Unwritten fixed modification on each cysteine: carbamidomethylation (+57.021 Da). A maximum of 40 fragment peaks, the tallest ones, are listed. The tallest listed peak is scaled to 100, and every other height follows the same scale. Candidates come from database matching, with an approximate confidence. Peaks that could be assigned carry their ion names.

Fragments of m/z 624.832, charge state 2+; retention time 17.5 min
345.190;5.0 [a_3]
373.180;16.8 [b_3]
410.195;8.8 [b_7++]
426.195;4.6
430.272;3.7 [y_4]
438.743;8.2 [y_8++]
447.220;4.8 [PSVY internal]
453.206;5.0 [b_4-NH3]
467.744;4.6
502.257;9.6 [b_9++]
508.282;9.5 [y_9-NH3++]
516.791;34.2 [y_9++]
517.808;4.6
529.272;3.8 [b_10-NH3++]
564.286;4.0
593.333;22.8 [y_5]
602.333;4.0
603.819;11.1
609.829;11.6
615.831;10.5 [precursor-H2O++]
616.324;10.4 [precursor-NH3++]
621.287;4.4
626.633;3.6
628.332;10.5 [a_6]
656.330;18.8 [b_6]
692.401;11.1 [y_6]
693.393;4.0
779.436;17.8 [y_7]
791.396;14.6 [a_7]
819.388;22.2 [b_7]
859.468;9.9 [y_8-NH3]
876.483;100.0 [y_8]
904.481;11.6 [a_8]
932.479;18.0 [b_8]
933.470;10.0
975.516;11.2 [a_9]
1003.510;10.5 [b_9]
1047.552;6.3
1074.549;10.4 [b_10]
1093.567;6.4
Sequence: SERPSVYLAAR 0.99
Formula: C54H89N17O17
Intensity explained: 84%
Precursor neutral mass: 1247.649 Da
Specificity: one end was not made by the enzyme
Order not fixed by the main ion series: S1-E2

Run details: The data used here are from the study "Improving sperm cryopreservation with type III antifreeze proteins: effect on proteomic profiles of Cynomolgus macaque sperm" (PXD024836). Sample details: organism: Macaca fascicularis; material: sperm. Peptides were produced with trypsin as the protease. Spectra were acquired on timsTOF Pro.